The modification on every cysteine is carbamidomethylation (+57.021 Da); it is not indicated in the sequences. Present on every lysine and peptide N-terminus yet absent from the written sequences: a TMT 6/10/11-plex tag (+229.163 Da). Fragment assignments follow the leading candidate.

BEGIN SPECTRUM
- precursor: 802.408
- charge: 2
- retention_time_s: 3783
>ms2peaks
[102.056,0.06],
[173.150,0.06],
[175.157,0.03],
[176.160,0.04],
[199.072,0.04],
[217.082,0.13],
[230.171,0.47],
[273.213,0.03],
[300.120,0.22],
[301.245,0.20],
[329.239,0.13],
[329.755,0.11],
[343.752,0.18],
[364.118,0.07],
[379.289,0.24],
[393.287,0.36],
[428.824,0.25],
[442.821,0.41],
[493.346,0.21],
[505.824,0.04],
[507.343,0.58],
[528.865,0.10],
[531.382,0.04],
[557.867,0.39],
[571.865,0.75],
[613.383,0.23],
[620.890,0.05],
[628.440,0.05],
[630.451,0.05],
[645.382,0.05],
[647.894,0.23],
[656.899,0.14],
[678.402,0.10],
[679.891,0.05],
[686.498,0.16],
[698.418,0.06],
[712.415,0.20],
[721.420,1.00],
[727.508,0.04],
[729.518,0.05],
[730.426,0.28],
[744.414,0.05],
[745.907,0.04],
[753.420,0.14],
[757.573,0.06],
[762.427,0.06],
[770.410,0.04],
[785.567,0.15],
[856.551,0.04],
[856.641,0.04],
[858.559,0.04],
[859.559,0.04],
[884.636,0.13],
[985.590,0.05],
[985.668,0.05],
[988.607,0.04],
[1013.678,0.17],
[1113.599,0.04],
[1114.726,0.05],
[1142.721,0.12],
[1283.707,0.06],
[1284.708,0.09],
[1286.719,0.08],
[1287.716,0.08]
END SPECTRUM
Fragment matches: 102.056 immonium E; 217.082 y2-H3PO4+; 230.171 cleaved tag; 301.245 a1+; 329.239 b1+; 364.118 y3-H3PO4+; 442.821 b4++; 507.343 b5++; 571.865 b6++; 645.382 b7++; 679.891 b8-H3PO4++; 686.498 b2+; 753.420 precursor-H3PO4++; 757.573 a3+; 770.410 precursor-CH4SO++; 785.567 b3+; 856.641 a4+; 884.636 b4+; 1013.678 b5+; 1114.726 a6+; 1142.721 b6+
Candidate: VKVVEEM[Oxidation]S[Phospho]E, 0.99
PTMs: oxidation on M7 and phosphorylation on S8; Chemical formula: C60[13C]8H117N12[15N]2O25PS; Monoisotopic mass: 1602.7982 Da; Taxon: Mus musculus; Precursor neutral mass: 1602.801 Da

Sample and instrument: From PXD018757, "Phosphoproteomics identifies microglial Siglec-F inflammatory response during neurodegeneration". This one is from Mus musculus. Experimental condition: method: TMT labelled, phosphopeptide enrichment, LC-MS/MS. Protease for the digest: trypsin. These are HCD spectra.